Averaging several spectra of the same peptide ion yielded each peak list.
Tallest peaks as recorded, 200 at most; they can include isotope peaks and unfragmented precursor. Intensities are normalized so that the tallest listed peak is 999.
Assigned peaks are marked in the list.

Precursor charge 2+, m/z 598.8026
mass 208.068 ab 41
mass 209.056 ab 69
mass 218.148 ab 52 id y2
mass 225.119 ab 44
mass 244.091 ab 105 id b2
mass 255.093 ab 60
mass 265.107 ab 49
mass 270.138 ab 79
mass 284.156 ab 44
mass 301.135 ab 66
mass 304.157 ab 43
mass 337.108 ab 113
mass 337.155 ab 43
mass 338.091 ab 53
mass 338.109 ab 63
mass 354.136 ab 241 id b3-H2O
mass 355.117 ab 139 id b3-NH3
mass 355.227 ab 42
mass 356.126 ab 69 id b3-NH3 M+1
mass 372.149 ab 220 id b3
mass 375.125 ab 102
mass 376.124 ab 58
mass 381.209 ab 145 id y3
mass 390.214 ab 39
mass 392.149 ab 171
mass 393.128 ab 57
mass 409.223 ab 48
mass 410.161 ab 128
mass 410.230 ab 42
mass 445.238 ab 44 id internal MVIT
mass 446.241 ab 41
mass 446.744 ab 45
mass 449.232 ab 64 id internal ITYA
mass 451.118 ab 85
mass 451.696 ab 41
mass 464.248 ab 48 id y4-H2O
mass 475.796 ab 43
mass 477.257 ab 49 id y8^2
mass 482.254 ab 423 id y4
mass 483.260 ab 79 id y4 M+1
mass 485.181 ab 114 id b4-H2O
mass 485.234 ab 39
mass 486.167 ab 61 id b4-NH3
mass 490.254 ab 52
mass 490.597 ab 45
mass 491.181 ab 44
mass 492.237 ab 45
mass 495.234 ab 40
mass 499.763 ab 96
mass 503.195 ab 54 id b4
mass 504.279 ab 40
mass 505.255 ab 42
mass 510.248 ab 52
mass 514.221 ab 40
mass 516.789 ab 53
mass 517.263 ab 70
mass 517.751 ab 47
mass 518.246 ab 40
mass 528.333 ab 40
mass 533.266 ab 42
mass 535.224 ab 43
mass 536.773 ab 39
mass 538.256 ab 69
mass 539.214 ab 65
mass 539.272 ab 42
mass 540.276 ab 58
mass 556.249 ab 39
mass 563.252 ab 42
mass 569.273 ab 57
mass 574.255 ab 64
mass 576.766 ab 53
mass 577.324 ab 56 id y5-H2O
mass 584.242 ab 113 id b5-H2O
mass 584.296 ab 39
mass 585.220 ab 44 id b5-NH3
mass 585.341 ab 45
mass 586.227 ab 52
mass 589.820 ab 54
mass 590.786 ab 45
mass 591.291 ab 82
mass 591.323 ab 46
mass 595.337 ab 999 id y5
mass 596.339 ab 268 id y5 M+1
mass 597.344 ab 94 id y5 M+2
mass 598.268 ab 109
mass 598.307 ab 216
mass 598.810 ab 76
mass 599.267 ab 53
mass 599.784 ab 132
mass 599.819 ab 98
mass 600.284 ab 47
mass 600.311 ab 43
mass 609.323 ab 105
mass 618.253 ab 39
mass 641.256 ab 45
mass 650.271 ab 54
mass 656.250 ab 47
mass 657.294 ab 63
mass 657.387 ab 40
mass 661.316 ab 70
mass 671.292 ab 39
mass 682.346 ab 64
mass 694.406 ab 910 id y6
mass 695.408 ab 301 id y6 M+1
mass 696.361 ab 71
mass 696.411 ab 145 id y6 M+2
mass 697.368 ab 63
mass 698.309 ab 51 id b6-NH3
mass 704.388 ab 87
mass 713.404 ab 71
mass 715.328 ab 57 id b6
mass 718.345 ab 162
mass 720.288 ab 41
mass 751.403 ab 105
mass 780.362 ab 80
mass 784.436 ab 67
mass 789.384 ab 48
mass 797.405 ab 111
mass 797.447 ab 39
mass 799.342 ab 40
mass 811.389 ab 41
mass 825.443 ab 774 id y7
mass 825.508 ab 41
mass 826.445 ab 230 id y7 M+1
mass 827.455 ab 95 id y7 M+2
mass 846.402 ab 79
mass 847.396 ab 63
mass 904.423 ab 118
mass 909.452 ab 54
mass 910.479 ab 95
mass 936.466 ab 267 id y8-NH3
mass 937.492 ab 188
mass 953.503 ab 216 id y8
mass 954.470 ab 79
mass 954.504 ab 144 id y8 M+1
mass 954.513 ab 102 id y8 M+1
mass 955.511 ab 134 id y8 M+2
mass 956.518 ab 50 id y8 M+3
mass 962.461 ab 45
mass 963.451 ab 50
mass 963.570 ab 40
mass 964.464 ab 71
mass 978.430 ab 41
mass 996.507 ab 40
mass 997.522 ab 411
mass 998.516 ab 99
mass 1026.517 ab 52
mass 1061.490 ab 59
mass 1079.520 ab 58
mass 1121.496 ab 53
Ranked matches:
#1 ENQMVITYAK: 0.99
Modifications: none | Monoisotopic mass: 1195.5907 Da | Bond coverage: 7 of 9

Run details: organism=Zea mays. Fragmentation was carried out by CID.